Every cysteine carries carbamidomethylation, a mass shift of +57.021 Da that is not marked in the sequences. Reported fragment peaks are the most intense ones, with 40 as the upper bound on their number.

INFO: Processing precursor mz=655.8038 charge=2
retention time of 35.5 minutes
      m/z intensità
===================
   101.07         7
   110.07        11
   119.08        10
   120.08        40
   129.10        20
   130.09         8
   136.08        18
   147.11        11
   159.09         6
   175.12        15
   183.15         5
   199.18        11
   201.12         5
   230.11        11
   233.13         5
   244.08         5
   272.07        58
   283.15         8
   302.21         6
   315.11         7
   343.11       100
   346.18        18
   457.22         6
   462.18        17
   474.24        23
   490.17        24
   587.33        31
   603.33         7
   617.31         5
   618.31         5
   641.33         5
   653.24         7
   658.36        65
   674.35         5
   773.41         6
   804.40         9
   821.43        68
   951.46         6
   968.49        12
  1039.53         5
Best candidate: CQ(-nh3)AFYALQGNR, 90%
Elemental formula: C57H83N17O17S
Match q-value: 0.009
Residues the ladder does not order: C1-Q2, G9-N10
Fragment annotation: imm. Q at 101.07, imm. F at 120.08, imm. Y at 136.08, y1 at 175.12, a2 at 244.08, b2 at 272.07, a3 at 315.11, b3 at 343.11, y3 at 346.18, y4-NH3 at 457.22, a4 at 462.18, y4 at 474.24, b4 at 490.17, y5 at 587.33, y6-NH3 at 641.33, b5 at 653.24, y6 at 658.36, y7-NH3 at 804.40, y7 at 821.43, y8-NH3 at 951.46, y8 at 968.49, y9 at 1039.53

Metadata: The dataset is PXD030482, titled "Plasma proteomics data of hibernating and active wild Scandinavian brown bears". This one is from Ursus arctos arctos. Plasma proteomics of wild subadult Scandinavian brown bears sampled during hibernation (winter) and in the active state (summer). Paired winter and summer samples from the same bears allow identification of proteins linked to hibernation physiology. Experimental condition: material: blood plasma (EDTA); extract: 50K MWCO filter permeate. The digestion used trypsin. MS instrument: Q Exactive HF | fragmentation: HCD.